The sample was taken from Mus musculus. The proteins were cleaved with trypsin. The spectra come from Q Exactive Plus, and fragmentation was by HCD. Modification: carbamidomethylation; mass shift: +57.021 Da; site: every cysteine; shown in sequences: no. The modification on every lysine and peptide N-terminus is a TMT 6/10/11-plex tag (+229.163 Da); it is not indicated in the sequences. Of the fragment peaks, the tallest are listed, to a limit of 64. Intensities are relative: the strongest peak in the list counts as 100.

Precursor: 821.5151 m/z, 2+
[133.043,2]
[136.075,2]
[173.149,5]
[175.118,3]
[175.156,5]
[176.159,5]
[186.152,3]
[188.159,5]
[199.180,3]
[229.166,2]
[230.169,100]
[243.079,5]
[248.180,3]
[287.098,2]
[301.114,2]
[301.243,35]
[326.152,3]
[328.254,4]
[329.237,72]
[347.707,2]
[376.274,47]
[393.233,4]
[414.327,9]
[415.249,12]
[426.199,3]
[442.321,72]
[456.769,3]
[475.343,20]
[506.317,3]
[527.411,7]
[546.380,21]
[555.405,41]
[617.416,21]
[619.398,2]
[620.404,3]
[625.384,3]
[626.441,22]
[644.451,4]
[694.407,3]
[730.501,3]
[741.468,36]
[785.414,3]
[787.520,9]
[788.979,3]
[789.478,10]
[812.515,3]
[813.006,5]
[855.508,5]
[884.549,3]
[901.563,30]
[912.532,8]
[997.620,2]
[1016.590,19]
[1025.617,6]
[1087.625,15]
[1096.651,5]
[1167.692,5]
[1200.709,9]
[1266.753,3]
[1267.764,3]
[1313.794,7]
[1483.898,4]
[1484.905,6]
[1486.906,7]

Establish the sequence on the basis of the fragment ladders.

With m/z 821.5151 and charge 2+, the precursor has a neutral mass of 1641.016 Da.

The y series is read from the C-terminus and starts from water plus a proton (19.018):
y1 376.274: +357.256 = K(+229.16)
y2 475.343: +99.069 = V
y3 546.380: +71.037 = A
y4 617.416: +71.036 = A
y5 730.501: +113.085 = L/I
y6 787.520: +57.019 = G
y7 901.563: +114.043 = N
y8 1016.590: +115.027 = perhaps D
y9 1087.625: +71.035 = A
y10 1200.709: +113.084 = L/I
y11 1313.794: +113.085 = L/I
Whole peptide (MH+) minus the last y ion: 328.23 = V with the terminal +229.16

b ladder from the N-terminus, baseline proton = 1.007:
b1 329.237: +328.230 = V with the terminal +229.16
b2 442.321: +113.084 = L/I
b3 555.405: +113.084 = L/I
b4 626.441: +71.036 = A
b5 741.468: +115.027 = perhaps D
b6 855.508: +114.040 = N
b7 912.532: +57.024 = G
b8 1025.617: +113.085 = L/I
b9 1096.651: +71.034 = A
b10 1167.692: +71.041 = A
b11 1266.753: +99.061 = V
From: last b ion; to: whole peptide (MH+ - H2O); difference: 357.26 = K(+229.16)

That gives VLLA<gap 115.027>NGLAAVK; these steps do not settle the rest. Read L as L or I.

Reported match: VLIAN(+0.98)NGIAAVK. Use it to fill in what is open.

The gap of 115.027 is N(+0.98), calculated 115.027.
The peptide's calculated mass is 1641.023 Da.

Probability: 99%
Peak annotations: 230.169 (tag ion); 287.098 (internal N(+0.98)NG); 301.114 (internal AN(+0.98)N); 301.243 (a1); 329.237 (b1); 376.274 (y1); 414.327 (a2); 442.321 (b2); 475.343 (y2); 527.411 (a3); 546.380 (y3); 555.405 (b3); 617.416 (y4); 626.441 (b4); 730.501 (y5); 741.468 (b5); 787.520 (y6); 812.515 (precursor-H2O 2+); 813.006 (precursor-NH3 2+); 855.508 (b6); 901.563 (y7); 912.532 (b7); 997.620 (a8); 1016.590 (y8); 1025.617 (b8); 1087.625 (y9); 1096.651 (b9); 1167.692 (b10); 1200.709 (y10); 1266.753 (b11); 1267.764 (b11 iso1); 1313.794 (y11)